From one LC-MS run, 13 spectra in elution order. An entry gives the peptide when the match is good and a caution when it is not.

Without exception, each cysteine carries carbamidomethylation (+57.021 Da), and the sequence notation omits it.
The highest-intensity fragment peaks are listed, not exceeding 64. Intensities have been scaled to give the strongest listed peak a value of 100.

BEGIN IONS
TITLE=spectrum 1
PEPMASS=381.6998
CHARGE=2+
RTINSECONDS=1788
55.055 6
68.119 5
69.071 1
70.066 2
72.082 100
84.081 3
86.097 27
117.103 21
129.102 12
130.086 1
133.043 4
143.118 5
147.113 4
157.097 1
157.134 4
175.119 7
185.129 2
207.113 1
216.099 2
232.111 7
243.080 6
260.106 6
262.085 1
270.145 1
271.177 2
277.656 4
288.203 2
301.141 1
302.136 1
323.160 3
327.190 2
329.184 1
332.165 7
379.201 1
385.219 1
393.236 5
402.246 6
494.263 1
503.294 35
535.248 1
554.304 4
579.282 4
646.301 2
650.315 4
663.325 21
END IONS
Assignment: MGATNIR (prob. 90%)
Mods: none
Molecular formula: C30H55N11O10S
Calculated mass: 761.3854 Da
Explained intensity: 28%
Bond coverage: 4 of 6
Assignments: 503.294 = y(4)+, 86.097 = immonium L/I, 175.119 = y(1)+, 232.111 = a(3)+, 260.106 = b(3)+, 402.246 = y(3)+, 288.203 = y(2)+, 271.177 = y(2)-NH3+, 385.219 = y(3)-NH3+, 329.184 = internal TNI

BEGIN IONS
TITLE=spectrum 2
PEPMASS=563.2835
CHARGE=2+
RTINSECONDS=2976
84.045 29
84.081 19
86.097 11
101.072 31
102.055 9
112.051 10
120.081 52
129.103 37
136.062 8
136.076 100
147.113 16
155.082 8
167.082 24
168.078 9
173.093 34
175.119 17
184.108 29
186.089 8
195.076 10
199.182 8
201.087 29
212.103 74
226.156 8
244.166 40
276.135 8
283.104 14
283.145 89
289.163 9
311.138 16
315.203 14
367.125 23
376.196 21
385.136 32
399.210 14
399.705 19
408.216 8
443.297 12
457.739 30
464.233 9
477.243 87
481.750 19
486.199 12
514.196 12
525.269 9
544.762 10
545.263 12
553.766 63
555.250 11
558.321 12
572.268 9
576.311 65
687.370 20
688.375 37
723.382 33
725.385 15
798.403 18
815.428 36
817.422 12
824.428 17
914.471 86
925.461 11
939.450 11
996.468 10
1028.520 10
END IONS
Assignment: YFQEDKAPK (prob. 90%)
Mods: none
Molecular formula: C52H76N12O16
Calculated mass: 1124.5502 Da
Explained intensity: 39%
Bond coverage: 8 of 8
Assignments: 136.076 = immonium Y, 283.145 = a(2)+, 120.081 = immonium F, 244.166 = y(2)+, 129.103 = y(1)-H2O+, 815.428 = y(7)+, 101.072 = immonium Q, 84.045 = immonium E-H2O, 687.370 = y(6)+, 481.750 = y(8)++, 84.081 = immonium K-NH3, 399.705 = y(7)-NH3++, 798.403 = y(7)-NH3+, 311.138 = b(2)+, 147.113 = y(1)+, 315.203 = y(3)+, 399.210 = y(7)-H2O++, 443.297 = y(4)+, 558.321 = y(5)+, 102.055 = immonium E, 408.216 = y(7)++, 226.156 = y(2)-H2O+

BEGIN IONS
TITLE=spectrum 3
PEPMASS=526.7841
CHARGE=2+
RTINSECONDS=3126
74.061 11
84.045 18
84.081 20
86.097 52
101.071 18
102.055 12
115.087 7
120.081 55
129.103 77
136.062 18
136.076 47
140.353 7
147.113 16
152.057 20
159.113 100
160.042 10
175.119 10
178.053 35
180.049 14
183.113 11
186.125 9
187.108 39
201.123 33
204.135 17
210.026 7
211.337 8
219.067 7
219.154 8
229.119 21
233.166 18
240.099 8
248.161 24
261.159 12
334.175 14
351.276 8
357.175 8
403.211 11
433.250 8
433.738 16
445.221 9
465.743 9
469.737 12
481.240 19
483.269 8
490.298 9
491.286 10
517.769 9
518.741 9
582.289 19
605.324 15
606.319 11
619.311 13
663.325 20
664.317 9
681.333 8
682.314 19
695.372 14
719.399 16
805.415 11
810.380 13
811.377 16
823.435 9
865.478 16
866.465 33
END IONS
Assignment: SVFIDKN[Deamidated]TK (prob. 95%)
Mods: deamidation on N7
Molecular formula: C47H77N11O16
Calculated mass: 1051.5550 Da
Explained intensity: 46%
Bond coverage: 7 of 8
Assignments: 159.113 = a(2)+, 129.103 = y(1)-H2O+, 120.081 = immonium F, 86.097 = immonium L/I, 187.108 = b(2)+, 866.465 = y(7)+, 248.161 = y(2)+, 84.081 = immonium K-NH3, 147.113 = y(1)+, 433.738 = y(7)++, 719.399 = y(6)+, 334.175 = b(3)+, 606.319 = y(5)+, 805.415 = b(7)+, 403.211 = b(7)++, 74.061 = immonium T, 491.286 = y(4)+, 445.221 = b(8)-NH3++, 483.269 = y(8)++

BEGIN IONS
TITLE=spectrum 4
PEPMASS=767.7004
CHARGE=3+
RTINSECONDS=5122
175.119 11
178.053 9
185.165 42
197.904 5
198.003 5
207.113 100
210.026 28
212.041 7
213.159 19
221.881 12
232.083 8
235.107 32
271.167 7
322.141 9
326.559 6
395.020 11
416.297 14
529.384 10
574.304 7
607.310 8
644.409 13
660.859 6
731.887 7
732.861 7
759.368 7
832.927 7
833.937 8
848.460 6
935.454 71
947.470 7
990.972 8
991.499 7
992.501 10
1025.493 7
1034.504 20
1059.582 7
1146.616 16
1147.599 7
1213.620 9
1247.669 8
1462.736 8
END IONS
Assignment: SFSSNNTTTNTSSN[Deamidated]NVDILKR (prob. 55%); alternatively SFSSNNTTTNTSSNN[Deamidated]VDILKR (prob. 40%)
Assignments (top candidate): 207.113 = a(2)+, 235.107 = b(2)+, 1146.616 = y(10)+, 416.297 = y(3)+, 644.409 = y(5)+, 175.119 = y(1)+, 529.384 = y(4)+, 322.141 = b(3)+, 1247.669 = y(11)+, 1059.582 = y(9)+, 731.887 = y(13)++, 1025.493 = y(19)-NH3++, 832.927 = y(15)++

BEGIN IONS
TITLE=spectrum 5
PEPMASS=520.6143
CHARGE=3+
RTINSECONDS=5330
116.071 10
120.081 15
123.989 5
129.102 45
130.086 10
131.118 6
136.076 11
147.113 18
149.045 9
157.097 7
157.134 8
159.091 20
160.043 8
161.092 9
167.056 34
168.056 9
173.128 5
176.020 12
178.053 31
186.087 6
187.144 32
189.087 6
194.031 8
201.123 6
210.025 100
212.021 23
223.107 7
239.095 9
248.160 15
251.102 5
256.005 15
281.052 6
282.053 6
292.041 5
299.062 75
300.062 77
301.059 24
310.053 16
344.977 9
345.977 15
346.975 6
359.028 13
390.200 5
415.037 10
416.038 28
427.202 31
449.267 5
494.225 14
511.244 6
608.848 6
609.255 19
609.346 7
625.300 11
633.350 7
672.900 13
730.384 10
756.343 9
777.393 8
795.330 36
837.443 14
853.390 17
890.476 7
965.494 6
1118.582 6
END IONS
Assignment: VGQGVDILCKVNEK picked at isotope +1 (prob. 90%)
Mods: only the fixed ones
Molecular formula: C66H115N19O22S
Calculated mass: 1557.8185 Da
Explained intensity: 11%
Bond coverage: 7 of 13
Assignments: 129.102 = a(2)+, 147.113 = y(1)+, 130.086 = y(1)-NH3+, 730.384 = y(13)++, 777.393 = y(6)+, 157.097 = b(2)+, 890.476 = y(7)+, 1118.582 = y(9)+, 390.200 = y(3)+

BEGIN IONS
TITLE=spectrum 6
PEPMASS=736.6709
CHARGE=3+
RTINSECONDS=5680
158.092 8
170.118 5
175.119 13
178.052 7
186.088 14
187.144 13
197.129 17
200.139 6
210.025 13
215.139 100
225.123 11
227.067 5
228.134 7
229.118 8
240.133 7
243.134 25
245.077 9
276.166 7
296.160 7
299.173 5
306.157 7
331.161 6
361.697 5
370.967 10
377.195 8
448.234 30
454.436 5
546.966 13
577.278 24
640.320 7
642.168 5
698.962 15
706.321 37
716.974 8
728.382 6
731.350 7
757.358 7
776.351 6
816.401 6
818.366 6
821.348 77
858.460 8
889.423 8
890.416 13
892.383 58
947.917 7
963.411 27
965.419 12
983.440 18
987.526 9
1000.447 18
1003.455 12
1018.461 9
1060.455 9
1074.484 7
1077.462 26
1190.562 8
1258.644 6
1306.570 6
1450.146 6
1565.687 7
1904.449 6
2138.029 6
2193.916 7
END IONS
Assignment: EIAN[Deamidated]SKMQDLNAADEEAAMR (prob. 98%)
Mods: deamidation on N4
Molecular formula: C88H146N26O36S2
Calculated mass: 2206.9834 Da
Explained intensity: 68%
Bond coverage: 14 of 19
Assignments: 215.139 = a(2)+, 821.348 = y(7)+, 892.383 = y(8)+, 706.321 = y(6)+, 448.234 = y(4)+, 963.411 = y(9)+, 1077.462 = y(10)+, 243.134 = b(2)+, 577.278 = y(5)+, 1000.447 = b(9)-H2O+, 983.440 = y(18)++, 186.088 = internal NA, 175.119 = y(1)+, 890.416 = y(16)++, 225.123 = b(2)-H2O+, 245.077 = internal DE, 1018.461 = b(9)+, 158.092 = y(1)-NH3+, 1190.562 = y(11)+, 377.195 = y(3)+, 229.118 = internal DL, 947.917 = y(17)++, 296.160 = b(3)-H2O+, 306.157 = y(2)+, 228.134 = internal LN, 757.358 = b(7)-H2O+, 331.161 = internal N[Deamidated]SK, 200.139 = internal LN-CO, 227.067 = internal DE-H2O, 299.173 = internal LNA

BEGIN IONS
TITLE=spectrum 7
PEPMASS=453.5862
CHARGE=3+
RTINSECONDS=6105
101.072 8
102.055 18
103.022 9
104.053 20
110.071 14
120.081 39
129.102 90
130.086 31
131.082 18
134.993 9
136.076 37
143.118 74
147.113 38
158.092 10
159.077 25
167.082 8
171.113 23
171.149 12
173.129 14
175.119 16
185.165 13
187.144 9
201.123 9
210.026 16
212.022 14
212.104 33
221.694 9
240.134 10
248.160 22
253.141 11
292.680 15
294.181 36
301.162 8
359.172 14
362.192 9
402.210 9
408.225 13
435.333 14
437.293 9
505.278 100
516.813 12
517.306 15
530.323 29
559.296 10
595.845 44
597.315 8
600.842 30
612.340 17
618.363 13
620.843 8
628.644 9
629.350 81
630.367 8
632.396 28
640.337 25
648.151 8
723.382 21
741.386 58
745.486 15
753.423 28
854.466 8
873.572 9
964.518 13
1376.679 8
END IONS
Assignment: TGSRPIEIPNFK (prob. 99%)
Mods: none
Molecular formula: C61H99N17O18
Calculated mass: 1357.7354 Da
Explained intensity: 52%
Bond coverage: 9 of 11
Assignments: 505.278 = y(4)+, 129.102 = y(1)-H2O+, 629.350 = y(11)++, 741.386 = b(7)+, 120.081 = immonium F, 147.113 = y(1)+, 294.181 = y(2)+, 212.104 = internal PN, 130.086 = y(1)-NH3+, 600.842 = y(10)++, 159.077 = b(2)+, 723.382 = b(7)-H2O+, 102.055 = immonium E, 131.082 = a(2)+, 612.340 = b(6)+, 359.172 = internal PNF, 408.225 = y(3)+, 618.363 = y(5)+, 253.141 = y(4)++, 362.192 = b(7)-H2O++, 402.210 = b(4)+, 854.466 = b(8)+, 620.843 = y(11)-NH3++, 301.162 = internal GSR

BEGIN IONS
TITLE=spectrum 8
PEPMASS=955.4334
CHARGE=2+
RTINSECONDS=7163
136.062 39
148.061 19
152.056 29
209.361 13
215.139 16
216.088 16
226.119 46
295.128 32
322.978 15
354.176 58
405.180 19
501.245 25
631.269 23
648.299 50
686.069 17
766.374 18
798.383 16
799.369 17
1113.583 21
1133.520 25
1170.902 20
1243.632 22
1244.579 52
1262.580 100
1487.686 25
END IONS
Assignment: ELKEEHGYFEPQQFE (prob. 90%)
Mods: none
Molecular formula: C87H120N20O29
Calculated mass: 1908.8530 Da
Explained intensity: 71%
Bond coverage: 6 of 14
Assignments: 1262.580 = b(10)+, 354.176 = internal PQQ, 1244.579 = b(10)-H2O+, 648.299 = y(5)+, 226.119 = internal PQ, 295.128 = y(2)+, 1133.520 = b(9)+, 1487.686 = b(12)+, 501.245 = internal PQQF, 631.269 = y(5)-NH3+, 405.180 = y(3)-H2O+, 148.061 = y(1)+, 766.374 = b(6)+, 799.369 = b(13)-H2O++, 215.139 = a(2)+

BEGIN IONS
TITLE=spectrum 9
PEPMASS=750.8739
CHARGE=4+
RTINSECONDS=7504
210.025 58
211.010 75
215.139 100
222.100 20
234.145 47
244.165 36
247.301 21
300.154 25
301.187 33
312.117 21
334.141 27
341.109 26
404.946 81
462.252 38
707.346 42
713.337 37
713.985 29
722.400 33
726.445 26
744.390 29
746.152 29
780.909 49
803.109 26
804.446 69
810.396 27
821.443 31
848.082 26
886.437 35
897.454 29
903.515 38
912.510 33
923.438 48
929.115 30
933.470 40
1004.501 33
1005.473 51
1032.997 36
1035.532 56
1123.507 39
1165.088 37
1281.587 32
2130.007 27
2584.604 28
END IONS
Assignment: TLQNDVDN[Deamidated]GSFYKNKDQQVGATILDSK picked at isotope +1 (prob. 50%); alternatively TLQNDVDNGSFYKNKDQQVGATILDSK picked at isotope +2 (prob. 10%); alternatively TLQN[Deamidated]DVDNGSFYKNKDQQVGATILDSK picked at isotope +1 (prob. 10%); alternatively TLQNDVDNGSFYKN[Deamidated]KDQQVGATILDSK picked at isotope +1 (prob. 10%)
Assignments (top candidate): 215.139 = b(2)+, 804.446 = y(8)+, 234.145 = y(2)+, 462.252 = y(4)+, 903.515 = y(9)+, 886.437 = y(24)+++, 929.115 = y(25)+++

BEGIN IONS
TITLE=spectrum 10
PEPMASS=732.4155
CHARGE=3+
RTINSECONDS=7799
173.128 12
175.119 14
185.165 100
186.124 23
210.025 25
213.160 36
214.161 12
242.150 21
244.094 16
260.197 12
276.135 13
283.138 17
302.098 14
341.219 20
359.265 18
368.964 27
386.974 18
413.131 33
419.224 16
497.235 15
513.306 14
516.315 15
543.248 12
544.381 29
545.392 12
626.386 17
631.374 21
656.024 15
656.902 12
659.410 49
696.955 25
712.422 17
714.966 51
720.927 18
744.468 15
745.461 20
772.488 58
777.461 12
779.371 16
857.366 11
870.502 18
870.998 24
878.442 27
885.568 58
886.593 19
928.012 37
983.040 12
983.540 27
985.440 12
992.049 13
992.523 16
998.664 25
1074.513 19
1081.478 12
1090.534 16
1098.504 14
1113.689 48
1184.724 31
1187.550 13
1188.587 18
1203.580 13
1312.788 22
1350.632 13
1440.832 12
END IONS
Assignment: VLQN[Deamidated]GELQQADILIDGKVIK (prob. 90%)
Mods: deamidation on N4
Molecular formula: C97H167N25O32
Calculated mass: 2194.2209 Da
Explained intensity: 56%
Bond coverage: 15 of 19
Assignments: 185.165 = a(2)+, 885.568 = y(8)+, 772.488 = y(7)+, 659.410 = y(6)+, 1113.689 = y(10)+, 928.012 = y(17)++, 213.160 = b(2)+, 1184.724 = y(11)+, 544.381 = y(5)+, 983.540 = y(18)-NH3++, 998.664 = y(9)+, 870.998 = y(16)++ iso1, 186.124 = internal GK, 1312.788 = y(12)+, 242.150 = internal LQ, 341.219 = b(3)+, 870.502 = y(16)++, 359.265 = y(3)+, 720.927 = y(13)++, 712.422 = y(13)-NH3++, 244.094 = internal QN[Deamidated], 302.098 = internal N[Deamidated]GE, 992.049 = y(18)++, 214.161 = b(2)+ iso1, 260.197 = y(2)+, 1440.832 = y(13)+, 983.040 = y(18)-H2O++, 777.461 = y(14)++, 656.902 = y(12)++

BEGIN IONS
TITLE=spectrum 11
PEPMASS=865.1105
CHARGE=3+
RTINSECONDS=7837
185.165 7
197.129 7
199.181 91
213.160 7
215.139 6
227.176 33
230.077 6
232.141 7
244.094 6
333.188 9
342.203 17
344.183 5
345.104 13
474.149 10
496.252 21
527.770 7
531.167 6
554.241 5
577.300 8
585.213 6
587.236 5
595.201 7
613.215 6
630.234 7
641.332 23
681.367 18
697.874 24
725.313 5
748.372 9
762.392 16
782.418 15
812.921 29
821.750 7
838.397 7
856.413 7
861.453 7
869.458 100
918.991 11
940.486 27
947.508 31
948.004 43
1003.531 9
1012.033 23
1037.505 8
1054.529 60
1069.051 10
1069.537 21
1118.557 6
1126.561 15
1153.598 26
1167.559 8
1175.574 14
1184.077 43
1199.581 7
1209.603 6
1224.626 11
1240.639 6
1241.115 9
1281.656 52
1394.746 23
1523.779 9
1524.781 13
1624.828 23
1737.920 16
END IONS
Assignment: ILDNN[Deamidated]EGVLTELGAVNASTGKYTGR (prob. 55%); alternatively ILDN[Deamidated]NEGVLTELGAVNASTGKYTGR (prob. 40%)
Assignments (top candidate): 869.458 = y(8)+, 199.181 = a(2)+, 1054.529 = y(10)+, 1281.656 = y(13)+, 1184.077 = y(23)++, 948.004 = y(19)++ iso1, 227.176 = b(2)+, 947.508 = y(19)++, 812.921 = y(16)++, 940.486 = y(9)+, 1153.598 = y(11)+, 697.874 = y(14)++, 1394.746 = y(14)+, 1012.033 = y(20)++, 641.332 = y(13)++, 1624.828 = y(16)+, 1069.537 = y(21)++, 496.252 = y(4)+, 681.367 = y(6)+, 342.203 = b(3)+, 1737.920 = y(17)+, 762.392 = y(15)++, 1126.561 = y(22)++, 782.418 = y(7)+, 1175.574 = y(23)-NH3++, 1524.781 = y(15)+ iso1, 345.104 = internal DNN[Deamidated], 1224.626 = y(12)+, 918.991 = y(18)++, 474.149 = internal DNN[Deamidated]E, 1523.779 = y(15)+, 333.188 = y(3)+, 1037.505 = y(10)-NH3+, 577.300 = y(11)++, 838.397 = b(8)-H2O+, 232.141 = y(2)+, 185.165 = internal VL-CO, 213.160 = internal VL, 527.770 = y(10)++, 1199.581 = b(11)+, 197.129 = internal LT-H2O, 856.413 = b(8)+, 230.077 = internal DN, 215.139 = internal LT, 344.183 = internal LTE, 554.241 = b(5)-NH3+

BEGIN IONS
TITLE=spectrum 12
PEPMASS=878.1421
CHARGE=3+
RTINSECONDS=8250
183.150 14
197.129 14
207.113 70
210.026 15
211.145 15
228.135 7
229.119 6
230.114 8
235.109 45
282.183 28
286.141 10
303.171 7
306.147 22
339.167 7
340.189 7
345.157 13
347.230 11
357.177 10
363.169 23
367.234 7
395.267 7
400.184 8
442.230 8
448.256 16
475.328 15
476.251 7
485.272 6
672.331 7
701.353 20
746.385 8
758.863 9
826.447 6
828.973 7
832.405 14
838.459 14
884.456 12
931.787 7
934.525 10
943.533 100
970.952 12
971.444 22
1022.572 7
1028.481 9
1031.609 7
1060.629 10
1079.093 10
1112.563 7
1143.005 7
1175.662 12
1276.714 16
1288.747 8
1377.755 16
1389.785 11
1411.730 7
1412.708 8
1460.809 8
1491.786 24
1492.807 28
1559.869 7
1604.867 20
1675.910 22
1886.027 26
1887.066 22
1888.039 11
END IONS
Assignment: SFAGIN[Deamidated]GVPIALNTTDTEEIIKTVK (prob. 90%)
Mods: deamidation on N6
Molecular formula: C117H194N28O40
Calculated mass: 2631.4007 Da
Explained intensity: 65%
Bond coverage: 14 of 24
Assignments: 943.533 = y(17)++, 207.113 = a(2)+, 235.109 = b(2)+, 282.183 = internal PIA, 1886.027 = y(17)+, 1491.786 = y(13)+, 363.169 = b(4)+, 306.147 = b(3)+, 1675.910 = y(15)+, 1604.867 = y(14)+, 1276.714 = y(11)+, 448.256 = a(5)+, 1377.755 = y(12)+, 211.145 = internal PI, 475.328 = y(4)+, 197.129 = internal VP, 838.459 = y(15)++, 183.150 = internal PI-CO, 345.157 = b(4)-H2O+, 1175.662 = y(10)+, 347.230 = y(3)+, 1060.629 = y(9)+, 1079.093 = y(20)++, 357.177 = internal AGIN[Deamidated], 286.141 = internal GIN[Deamidated], 934.525 = y(17)-H2O++, 746.385 = y(13)++, 367.234 = internal GVPI, 228.135 = internal LN, 395.267 = internal PIAL, 476.251 = b(5)+, 229.119 = internal IN[Deamidated]

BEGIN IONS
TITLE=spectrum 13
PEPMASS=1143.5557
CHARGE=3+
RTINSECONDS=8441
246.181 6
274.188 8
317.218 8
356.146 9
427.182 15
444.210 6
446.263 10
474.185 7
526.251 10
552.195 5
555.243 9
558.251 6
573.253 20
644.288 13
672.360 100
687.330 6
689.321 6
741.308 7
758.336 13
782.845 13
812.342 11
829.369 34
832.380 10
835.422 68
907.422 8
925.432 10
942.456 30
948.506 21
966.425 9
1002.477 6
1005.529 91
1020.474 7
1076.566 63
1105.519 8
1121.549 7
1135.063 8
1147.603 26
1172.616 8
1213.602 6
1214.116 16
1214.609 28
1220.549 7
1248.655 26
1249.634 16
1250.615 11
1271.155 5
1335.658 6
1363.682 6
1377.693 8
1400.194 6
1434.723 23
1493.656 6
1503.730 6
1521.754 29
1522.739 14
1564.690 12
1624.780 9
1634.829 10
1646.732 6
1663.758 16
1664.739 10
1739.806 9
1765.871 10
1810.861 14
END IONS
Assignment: QDMSQFGDSLLVIN[Deamidated]DEEIVKVHVHTEYPGK (prob. 15%); alternatively FLPTAYNQGMQATSGDQSLKVEQVNGVM[Oxidation]TGIK (prob. 10%); alternatively Q[Deamidated]DMSQFGDSLLVINDEEIVKVHVHTEYPGK (prob. 10%); alternatively QDMSQFGDSLLVINDEEIVKVHVHTEYPGK picked at isotope +1 (prob. 5%)
Assignments (top candidate): 1664.739 = b(15)+, 1646.732 = b(15)-H2O+

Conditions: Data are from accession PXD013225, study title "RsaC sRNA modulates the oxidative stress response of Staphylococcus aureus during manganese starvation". The sample was obtained from Staphylococcus aureus. Conditions of this sample: material: cytoplasmic proteins; method: label-free nanoLC-MS/MS. Proteins were digested with trypsin.